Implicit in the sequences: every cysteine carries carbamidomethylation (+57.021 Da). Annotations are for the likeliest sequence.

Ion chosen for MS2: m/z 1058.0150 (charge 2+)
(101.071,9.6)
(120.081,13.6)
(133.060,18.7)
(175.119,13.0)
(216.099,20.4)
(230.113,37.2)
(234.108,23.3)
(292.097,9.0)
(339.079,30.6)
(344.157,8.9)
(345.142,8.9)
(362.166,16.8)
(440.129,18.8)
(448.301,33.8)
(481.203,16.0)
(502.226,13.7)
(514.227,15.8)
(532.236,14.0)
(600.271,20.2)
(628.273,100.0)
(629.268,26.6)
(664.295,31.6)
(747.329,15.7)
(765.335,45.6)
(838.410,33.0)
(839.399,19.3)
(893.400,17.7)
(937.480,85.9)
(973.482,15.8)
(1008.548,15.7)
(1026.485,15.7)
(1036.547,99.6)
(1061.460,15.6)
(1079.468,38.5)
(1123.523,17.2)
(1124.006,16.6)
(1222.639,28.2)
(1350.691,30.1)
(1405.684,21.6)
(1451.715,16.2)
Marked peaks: y1 (133.060), y2 (234.108), y3 (362.166), y7 (664.295), y8 (765.335), y9 (893.400), y10 (1079.468), b4 (481.203), b5 (628.273), b7 (838.410), b8 (937.480), b9 (1036.547), b10 (1222.639), b11 (1350.691), b12 (1451.715), y2-H2O (216.099), y3-H2O (344.157), y3-NH3 (345.142), y5-H2O (502.226), y8-H2O (747.329), y10-H2O (1061.460), a9 (1008.548), internal QT (230.113), Q immonium (101.071), F immonium (120.081)
Shortlist:
  LN(deam)DHFPLVVWQTGSGTQTN 99%
PTMs: deamidation on N2; Molecular formula: C94H139N25O31; Theoretical neutral mass: 2114.0069 Da; Explained intensity: 73%; Protein: Fumarate hydratase, mitochondrial (FH, P07954); Position in protein: 132-150; Species: Homo sapiens; Precursor neutral mass: 2114.015 Da; Order not fixed by the main ion series: L1-H4, P6-L7, G13-T16

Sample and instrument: The analysed material came from Homo sapiens. Conditions of this sample: material: prostate tissue, FFPE radical prostatectomy; extract: whole cell protein extract, FASP digest; method: super-SILAC spike-in, SAX fractionation, Q Exactive. Spectra were acquired by HCD fragmentation.